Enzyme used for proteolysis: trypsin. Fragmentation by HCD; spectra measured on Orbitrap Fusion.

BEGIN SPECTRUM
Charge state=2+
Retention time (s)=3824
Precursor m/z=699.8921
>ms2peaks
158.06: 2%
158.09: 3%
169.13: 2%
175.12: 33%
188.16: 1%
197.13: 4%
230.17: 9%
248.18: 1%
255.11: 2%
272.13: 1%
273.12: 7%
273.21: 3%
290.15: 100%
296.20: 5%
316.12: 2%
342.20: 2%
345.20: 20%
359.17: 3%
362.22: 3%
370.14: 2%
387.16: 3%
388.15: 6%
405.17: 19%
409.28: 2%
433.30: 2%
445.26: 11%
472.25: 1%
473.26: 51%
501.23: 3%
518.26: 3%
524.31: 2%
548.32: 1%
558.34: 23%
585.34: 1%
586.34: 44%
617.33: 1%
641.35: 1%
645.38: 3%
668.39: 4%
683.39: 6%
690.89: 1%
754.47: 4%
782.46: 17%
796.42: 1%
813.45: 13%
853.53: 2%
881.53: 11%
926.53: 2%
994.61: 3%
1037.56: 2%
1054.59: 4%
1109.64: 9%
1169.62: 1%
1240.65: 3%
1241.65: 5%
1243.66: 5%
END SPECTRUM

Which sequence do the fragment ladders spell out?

The 2+ precursor ion, m/z 699.8921, has neutral mass 1397.770 Da.

y ladder, starting at 19.018 for water plus a proton, read from the C-terminus:
y1 175.12: +156.10 = R
y2 290.15: +115.03 = D
y3 405.17: +115.02 = D
y4 518.26: +113.09 = L/I
y5 617.33: +99.07 = V
y7 813.45: +196.12 = maybe P + V; order not shown
y8 926.53: +113.08 = L/I
y9 1054.59: +128.06 = Q
Last y ion to MH+: 344.19 = D with the terminal +229.16

The b series goes from the N-terminus, and its starting value is a proton (1.007):
b1 345.20: +344.19 = D with the terminal +229.16
b2 473.26: +128.06 = Q
b3 586.34: +113.08 = L/I
b4 683.39: +97.05 = P
b5 782.46: +99.07 = V
b6 881.53: +99.07 = V
b7 994.61: +113.08 = L/I
b8 1109.64: +115.03 = D
From the last b ion to the whole peptide (MH+ - H2O): 271.13 = maybe D + R; order not shown

Peptide: [TMT6plex]-DQIPVVLDDR | calculated mass: 1397.772 Da. Caveat: nothing in these steps tells L from I.

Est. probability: 0.99
Assignments: 175.12: y1 | 290.15: y2 | 405.17: y3 | 518.26: y4 | 617.33: y5 | 813.45: y7 | 926.53: y8 | 1054.59: y9 | 345.20: b1 | 473.26: b2 | 586.34: b3 | 683.39: b4 | 782.46: b5 | 881.53: b6 | 994.61: b7 | 1109.64: b8 | 158.09: y1-17 | 272.13: y2-18 | 273.12: y2-17 | 387.16: y3-18 | 388.15: y3-17 | 501.23: y4-17 | 796.42: y7-17 | 1037.56: y9-17 | 445.26: a2 | 558.34: a3 | 754.47: a5 | 853.53: a6 | 690.89: p-18^2 | 169.13: PV-28 internal | 197.13: PV internal | 296.20: PVV internal | 409.28: IPVV internal | 524.31: PVVLD internal | 230.17: intact tag